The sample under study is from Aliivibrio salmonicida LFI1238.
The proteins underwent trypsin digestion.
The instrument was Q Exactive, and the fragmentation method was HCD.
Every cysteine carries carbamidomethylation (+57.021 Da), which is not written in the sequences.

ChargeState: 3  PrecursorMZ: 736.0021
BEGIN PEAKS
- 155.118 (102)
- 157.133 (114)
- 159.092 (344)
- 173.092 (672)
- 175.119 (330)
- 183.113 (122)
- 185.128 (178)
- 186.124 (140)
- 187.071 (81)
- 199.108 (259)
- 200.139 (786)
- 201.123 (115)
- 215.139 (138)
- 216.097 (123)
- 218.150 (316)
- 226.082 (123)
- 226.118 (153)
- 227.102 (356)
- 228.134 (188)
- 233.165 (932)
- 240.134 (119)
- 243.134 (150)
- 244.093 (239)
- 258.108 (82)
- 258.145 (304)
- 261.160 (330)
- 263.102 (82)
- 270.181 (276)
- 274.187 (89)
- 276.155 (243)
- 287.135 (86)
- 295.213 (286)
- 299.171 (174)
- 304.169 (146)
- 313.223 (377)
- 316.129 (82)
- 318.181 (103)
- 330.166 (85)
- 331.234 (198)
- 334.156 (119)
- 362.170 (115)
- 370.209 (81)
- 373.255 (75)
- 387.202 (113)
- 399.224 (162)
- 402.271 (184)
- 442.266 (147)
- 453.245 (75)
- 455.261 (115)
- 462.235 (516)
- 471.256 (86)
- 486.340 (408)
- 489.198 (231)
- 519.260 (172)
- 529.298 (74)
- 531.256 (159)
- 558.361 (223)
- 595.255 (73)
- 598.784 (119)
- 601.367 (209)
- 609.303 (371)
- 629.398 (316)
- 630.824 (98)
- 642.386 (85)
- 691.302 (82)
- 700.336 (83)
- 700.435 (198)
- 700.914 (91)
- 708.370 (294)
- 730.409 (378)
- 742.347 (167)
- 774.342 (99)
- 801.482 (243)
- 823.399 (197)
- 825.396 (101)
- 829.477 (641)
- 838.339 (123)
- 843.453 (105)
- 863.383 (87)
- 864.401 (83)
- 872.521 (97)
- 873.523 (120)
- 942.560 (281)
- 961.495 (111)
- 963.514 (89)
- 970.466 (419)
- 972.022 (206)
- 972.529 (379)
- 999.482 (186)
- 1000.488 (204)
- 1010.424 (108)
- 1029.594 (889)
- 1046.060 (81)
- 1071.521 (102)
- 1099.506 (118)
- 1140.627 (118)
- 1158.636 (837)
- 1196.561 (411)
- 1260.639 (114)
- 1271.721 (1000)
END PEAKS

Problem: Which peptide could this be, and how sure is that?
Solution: TANEGKFDM[Oxidation]PEFDVFWEK (prob. 0.99)

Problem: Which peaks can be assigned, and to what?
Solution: 276.155 -> y(2), 462.235 -> y(3), 609.303 -> y(4), 708.370 -> y(5), 823.399 -> y(6), 970.466 -> y(7), 1099.506 -> y(8), 1196.561 -> y(9), 598.784 -> y(9)++, 173.092 -> b(2), 287.135 -> b(3), 863.383 -> b(8), 1010.424 -> b(9), 258.145 -> y(2)-H2O, 159.092 -> immonium W
Looks chimeric with: AKLESLVEDLVVR [z=2] - 175.119 -> y(1), 200.139 -> b(2), 274.187 -> y(2), 313.223 -> b(3), 373.255 -> y(3), 442.266 -> b(4), 486.340 -> y(4), 529.298 -> b(5), 601.367 -> y(5), 730.409 -> y(6), 829.477 -> y(7), 942.560 -> y(8), 1029.594 -> y(9), 1158.636 -> y(10), 1271.721 -> y(11)